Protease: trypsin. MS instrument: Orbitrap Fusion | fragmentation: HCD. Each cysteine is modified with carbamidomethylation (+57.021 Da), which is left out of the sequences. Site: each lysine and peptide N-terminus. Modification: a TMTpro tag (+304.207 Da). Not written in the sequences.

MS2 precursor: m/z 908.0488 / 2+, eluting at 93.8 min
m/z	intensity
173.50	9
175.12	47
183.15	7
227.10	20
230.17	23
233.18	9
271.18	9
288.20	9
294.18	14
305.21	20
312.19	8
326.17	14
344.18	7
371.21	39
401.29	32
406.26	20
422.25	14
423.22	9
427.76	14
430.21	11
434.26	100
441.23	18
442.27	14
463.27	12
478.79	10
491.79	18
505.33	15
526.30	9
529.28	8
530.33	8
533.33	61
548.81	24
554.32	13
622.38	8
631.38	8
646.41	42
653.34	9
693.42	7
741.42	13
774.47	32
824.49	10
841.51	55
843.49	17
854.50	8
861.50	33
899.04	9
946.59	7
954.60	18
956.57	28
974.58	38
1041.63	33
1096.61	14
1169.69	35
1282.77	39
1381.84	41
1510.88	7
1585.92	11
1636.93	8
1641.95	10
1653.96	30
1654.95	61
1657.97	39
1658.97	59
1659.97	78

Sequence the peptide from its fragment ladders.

The neutral mass is 1814.083 Da for the 2+ precursor at m/z 908.0488.

y-ion ladder, read starting at the C-terminus, from H2O plus a proton (19.018):
y1 175.12: +156.10 = R
y2 288.20: +113.08 = L/I
y3 401.29: +113.09 = L/I
y4 530.33: +129.04 = E
y5 631.38: +101.05 = T
y7 841.51: +210.13 = tentatively L/I + P, order unknown
y8 954.60: +113.09 = L/I
y9 1041.63: +87.03 = S
y10 1169.69: +128.06 = Q
y11 1282.77: +113.08 = L/I
y12 1381.84: +99.07 = V
From the final y ion to the full peptide (MH+): 433.25 = E with the terminal +304.21

In the b series, reading runs from the N-terminus and begins at a proton (1.007):
b1 434.26: +433.25 = E with the terminal +304.21
b2 533.33: +99.07 = V
b3 646.41: +113.08 = L/I
b4 774.47: +128.06 = Q
b5 861.50: +87.03 = S
b6 974.58: +113.08 = L/I

Combined: EVLQSL[210.13]TELLR. These steps give only the mass of each gap. Leu and Ile weigh the same, so both are written L.

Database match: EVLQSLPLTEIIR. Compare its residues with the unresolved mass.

210.13 Da is PL, whose residues add up to 210.137.
Peptide mass: 1814.084 Da (calculated).

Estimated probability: 99%
Matched peaks: 175.12: y1, 271.18: y2-NH3, 288.20: y2, 294.18: internal-PLT-H2O, 305.21: tag ion, 312.19: internal-PLT, 326.17: internal-LTE-H2O, 344.18: internal-LTE, 401.29: y3, 406.26: a1, 434.26: b1, 441.23: internal-PLTE, 505.33: a2, 530.33: y4, 533.33: b2, 554.32: internal-PLTEI, 631.38: y5, 646.41: b3, 774.47: b4, 824.49: y7-NH3, 841.51: y7, 843.49: b5-H2O, 861.50: b5, 899.04: p-H2O(2+), 946.59: a6, 954.60: y8, 956.57: b6-H2O, 974.58: b6, 1041.63: y9, 1169.69: y10, 1282.77: y11, 1381.84: y12